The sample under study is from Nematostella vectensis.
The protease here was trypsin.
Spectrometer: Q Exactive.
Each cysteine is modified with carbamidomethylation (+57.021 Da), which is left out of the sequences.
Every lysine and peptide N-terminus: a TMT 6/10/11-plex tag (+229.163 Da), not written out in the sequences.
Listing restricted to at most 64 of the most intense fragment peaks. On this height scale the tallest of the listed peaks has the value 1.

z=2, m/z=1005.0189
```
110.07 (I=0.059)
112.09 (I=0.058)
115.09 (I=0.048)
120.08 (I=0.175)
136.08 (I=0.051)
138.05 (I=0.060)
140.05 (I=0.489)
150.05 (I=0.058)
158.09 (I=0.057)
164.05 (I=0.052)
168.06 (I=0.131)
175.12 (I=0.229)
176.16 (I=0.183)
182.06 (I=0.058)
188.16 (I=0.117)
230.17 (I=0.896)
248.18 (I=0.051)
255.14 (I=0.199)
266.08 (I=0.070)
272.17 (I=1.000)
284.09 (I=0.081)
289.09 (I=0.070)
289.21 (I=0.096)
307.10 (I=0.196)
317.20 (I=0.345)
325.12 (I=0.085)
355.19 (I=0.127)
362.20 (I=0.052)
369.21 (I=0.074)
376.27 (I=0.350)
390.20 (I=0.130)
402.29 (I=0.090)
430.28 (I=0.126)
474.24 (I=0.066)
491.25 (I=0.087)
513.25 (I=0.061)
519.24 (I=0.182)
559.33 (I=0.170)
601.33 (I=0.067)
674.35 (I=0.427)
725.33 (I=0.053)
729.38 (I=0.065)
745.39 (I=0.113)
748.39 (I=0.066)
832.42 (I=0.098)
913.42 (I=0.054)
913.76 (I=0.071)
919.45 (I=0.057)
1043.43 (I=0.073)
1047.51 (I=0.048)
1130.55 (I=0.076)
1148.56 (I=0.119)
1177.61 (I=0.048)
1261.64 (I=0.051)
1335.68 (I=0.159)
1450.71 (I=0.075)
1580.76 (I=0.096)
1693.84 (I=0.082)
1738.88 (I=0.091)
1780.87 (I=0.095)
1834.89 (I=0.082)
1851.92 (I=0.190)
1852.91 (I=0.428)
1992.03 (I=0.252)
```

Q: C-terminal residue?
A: R = arginine.

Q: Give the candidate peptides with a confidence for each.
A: SIEDASSQTLFSIEPR [99%]

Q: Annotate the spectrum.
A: [(175.12, "y1 +R"), (272.17, "y2 +P"), (601.33, "y5 +SIE"), (748.39, "y6 +F"), (1177.61, "y10"), (1335.68, "y12 +AS"), (1450.71, "y13 +D"), (317.20, "b1 +S"), (430.28, "b2 +I"), (559.33, "b3 +E"), (674.35, "b4 +D"), (745.39, "b5 +A"), (832.42, "b6 +S"), (919.45, "b7 +S"), (1047.51, "b8 +Q"), (1148.56, "b9 +T"), (1261.64, "b10 +L"), (158.09, "y1-NH3"), (255.14, "y2-NH3"), (1130.55, "b9-H2O"), (289.21, "a1"), (402.29, "a2"), (362.20, "TLF internal"), (112.09, "R-NH3 immonium"), (120.08, "F immonium"), (230.17, "tag ion")]

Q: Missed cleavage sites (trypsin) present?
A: No missed cleavages.

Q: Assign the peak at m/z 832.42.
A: The m/z 832.42 peak is b6, meaning the first 6 residues (SIEDAS), charge 1+.